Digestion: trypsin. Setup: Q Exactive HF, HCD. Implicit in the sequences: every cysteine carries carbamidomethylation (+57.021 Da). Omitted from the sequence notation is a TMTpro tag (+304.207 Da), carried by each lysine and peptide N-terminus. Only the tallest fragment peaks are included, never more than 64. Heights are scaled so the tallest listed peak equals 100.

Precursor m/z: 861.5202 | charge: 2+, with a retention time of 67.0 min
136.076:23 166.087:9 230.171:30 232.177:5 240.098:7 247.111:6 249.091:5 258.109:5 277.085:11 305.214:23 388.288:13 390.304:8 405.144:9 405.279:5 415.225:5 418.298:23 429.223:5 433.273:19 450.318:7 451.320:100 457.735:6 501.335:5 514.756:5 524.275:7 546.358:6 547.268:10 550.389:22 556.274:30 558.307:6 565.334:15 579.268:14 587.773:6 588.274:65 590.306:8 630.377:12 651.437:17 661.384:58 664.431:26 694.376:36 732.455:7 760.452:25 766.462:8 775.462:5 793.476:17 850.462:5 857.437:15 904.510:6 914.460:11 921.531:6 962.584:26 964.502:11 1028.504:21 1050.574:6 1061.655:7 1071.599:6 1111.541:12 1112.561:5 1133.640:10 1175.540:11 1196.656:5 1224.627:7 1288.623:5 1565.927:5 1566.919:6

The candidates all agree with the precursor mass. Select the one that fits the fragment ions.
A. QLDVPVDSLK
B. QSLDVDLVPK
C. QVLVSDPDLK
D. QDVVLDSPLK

A (QLDVPVDSLK). Looking at matched b and y ions, we get 10 for A, 2 for B, 2 for C and 2 for D.

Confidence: near certain
Marked peaks:
whole tag: 305.21
a1: 405.28
b1: 433.27
y1: 451.32
b2: 546.36
y3: 651.44
b3: 661.38
a4: 732.46
b4: 760.45
y4: 766.46
y6: 962.58
y7: 1061.66
b7: 1071.60